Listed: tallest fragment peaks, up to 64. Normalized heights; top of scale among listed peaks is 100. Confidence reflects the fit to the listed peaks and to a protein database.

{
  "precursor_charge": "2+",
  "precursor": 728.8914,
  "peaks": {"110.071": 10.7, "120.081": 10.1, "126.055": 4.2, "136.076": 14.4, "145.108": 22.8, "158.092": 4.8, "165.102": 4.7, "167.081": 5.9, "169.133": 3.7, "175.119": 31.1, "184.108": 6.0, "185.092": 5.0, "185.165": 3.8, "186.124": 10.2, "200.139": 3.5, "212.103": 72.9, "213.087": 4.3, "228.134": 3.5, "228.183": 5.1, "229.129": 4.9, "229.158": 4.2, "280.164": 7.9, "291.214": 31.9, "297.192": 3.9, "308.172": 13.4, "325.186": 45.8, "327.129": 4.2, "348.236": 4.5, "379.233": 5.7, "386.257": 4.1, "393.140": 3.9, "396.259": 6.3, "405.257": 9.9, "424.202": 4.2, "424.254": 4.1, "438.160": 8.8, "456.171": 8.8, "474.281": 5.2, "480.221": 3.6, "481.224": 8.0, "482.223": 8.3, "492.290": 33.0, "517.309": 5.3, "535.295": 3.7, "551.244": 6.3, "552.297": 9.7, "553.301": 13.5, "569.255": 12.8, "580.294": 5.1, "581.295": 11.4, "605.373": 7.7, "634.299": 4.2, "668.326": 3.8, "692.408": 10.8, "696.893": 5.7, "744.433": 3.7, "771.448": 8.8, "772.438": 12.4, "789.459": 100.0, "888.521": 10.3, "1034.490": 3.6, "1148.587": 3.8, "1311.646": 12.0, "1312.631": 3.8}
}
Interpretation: EDPNLVPSISNK[+144.1021]
Posterior probability: 99%
Molecular formula: C60[13C]3H105N16[15N]O22
Calculated monoisotopic mass: 1455.7691 Da
Precursor mass error: -0.6 ppm
Bonds covered: 8 of 11
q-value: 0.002
Neutral mass: 1455.768 Da
Order taken from the database: E1-N4
Assignments: 145.108: tag ion | 291.214: y_1 | 325.186: int PNL | 327.129: int DPN | 405.257: y_2 | 424.254: int PNLV | 438.160: b_4-18 | 456.171: b_4 | 474.281: y_3-18 | 492.290: y_3 | 551.244: b_5-18 | 569.255: b_5 | 605.373: y_4 | 668.326: b_6 | 692.408: y_5 | 771.448: y_6-18 | 772.438: y_6-17 | 789.459: y_6 | 888.521: y_7

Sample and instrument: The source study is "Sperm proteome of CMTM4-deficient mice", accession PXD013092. Species sampled: Mus musculus. Recorded for this sample: material: sperm; itraq mix: Cmtm4 knockout and wild type. Proteolysis was carried out with trypsin. The spectra were recorded on Q Exactive.